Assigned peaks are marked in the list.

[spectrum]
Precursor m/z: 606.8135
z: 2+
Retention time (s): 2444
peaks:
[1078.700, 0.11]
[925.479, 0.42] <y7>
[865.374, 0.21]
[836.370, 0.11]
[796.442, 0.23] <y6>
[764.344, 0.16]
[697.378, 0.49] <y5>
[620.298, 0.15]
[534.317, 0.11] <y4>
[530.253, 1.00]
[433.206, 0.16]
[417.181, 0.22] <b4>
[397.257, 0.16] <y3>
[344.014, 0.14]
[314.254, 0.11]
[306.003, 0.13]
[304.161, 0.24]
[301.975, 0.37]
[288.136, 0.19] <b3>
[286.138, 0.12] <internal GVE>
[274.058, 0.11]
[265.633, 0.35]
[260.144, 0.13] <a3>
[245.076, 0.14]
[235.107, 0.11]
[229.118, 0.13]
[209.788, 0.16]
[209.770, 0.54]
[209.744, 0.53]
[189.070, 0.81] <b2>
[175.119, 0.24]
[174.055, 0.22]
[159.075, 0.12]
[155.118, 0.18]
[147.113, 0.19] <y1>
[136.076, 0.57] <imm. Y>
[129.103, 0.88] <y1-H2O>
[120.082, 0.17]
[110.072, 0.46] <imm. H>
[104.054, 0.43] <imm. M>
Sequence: MGVEVYHHLK
Reliability: 99%
Formula: C55H85N15O14S | Theoretical neutral mass: 1211.6121 Da | Precursor mass error: +0.3 ppm | Intensity explained: 48% | Neutral mass: 1211.612 Da

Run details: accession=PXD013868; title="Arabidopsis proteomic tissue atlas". Sample organism: Arabidopsis thaliana. Sample conditions: strain: Columbia-0; genotype: wild type. Enzyme used for proteolysis: trypsin. Mass spectrometer Q Exactive HF, fragmentation HCD.